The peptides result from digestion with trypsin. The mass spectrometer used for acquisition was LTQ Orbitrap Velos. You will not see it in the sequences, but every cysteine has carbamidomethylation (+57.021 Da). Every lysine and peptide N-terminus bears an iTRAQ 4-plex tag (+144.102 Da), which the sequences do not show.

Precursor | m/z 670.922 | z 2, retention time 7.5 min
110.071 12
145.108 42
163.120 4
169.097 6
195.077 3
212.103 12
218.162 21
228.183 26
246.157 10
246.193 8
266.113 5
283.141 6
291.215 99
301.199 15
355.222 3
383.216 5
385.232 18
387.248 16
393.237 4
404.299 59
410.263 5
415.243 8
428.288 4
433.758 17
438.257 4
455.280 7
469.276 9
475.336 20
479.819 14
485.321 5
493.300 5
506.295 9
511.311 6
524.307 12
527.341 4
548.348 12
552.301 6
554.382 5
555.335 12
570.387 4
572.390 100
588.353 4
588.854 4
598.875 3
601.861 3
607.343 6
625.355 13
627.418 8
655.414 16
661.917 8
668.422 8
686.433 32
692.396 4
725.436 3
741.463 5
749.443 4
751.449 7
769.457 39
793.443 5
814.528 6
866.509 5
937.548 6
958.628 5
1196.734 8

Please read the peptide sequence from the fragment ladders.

Taking the precursor at m/z 670.922 with its charge of 2+, we get a neutral mass of 1339.829 Da.

Series: y; read from: C-terminus; start: water plus a proton (19.018):
y1 291.215: +272.197 = K(+144.10)
y2 404.299: +113.084 = L/I
y3 475.336: +71.037 = A
y4 572.390: +97.054 = P
y5 686.433: +114.043 = N
y6 958.628: +272.195 = K(+144.10)
Mass difference, last y ion to MH+: 382.21 = a gap consistent with H + T, after taking off the terminal +144.10

b series | from N-terminus | start H+ (1.007):
b1 246.157: +245.150 = T with the terminal +144.10
b2 383.216: +137.059 = H
b3 655.414: +272.198 = K(+144.10)
b4 769.457: +114.043 = N
b5 866.509: +97.052 = P
b6 937.548: +71.039 = A
Subtracting water and the last b ion from MH+: 385.28 = a gap consistent with K(+144.10) + L/I

Matched to THKNPALK, 1339.830 Da calc. The steps do not tell L from I, so the letters chosen there are not shown by the ladders.

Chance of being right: 99%
Ion assignments:
- 110.071: Imm-H
- 145.108: cleaved tag
- 169.097: internal-PA
- 212.103: internal-NP
- 218.162: a1
- 246.157: b1
- 283.141: internal-NPA
- 291.215: y1
- 355.222: a2
- 383.216: b2
- 385.232: b4^2+
- 387.248: internal-KN
- 404.299: y2
- 410.263: internal-HK
- 433.758: b5^2+
- 469.276: b6^2+
- 475.336: y3
- 479.819: y6^2+
- 524.307: internal-HKN
- 548.348: y7^2+
- 554.382: y4-H2O
- 555.335: internal-KNPA
- 572.390: y4
- 627.418: a3
- 655.414: b3
- 661.917: p-H2O^2+
- 686.433: y5
- 741.463: a4
- 751.449: b4-H2O
- 769.457: b4
- 866.509: b5
- 937.548: b6
- 958.628: y6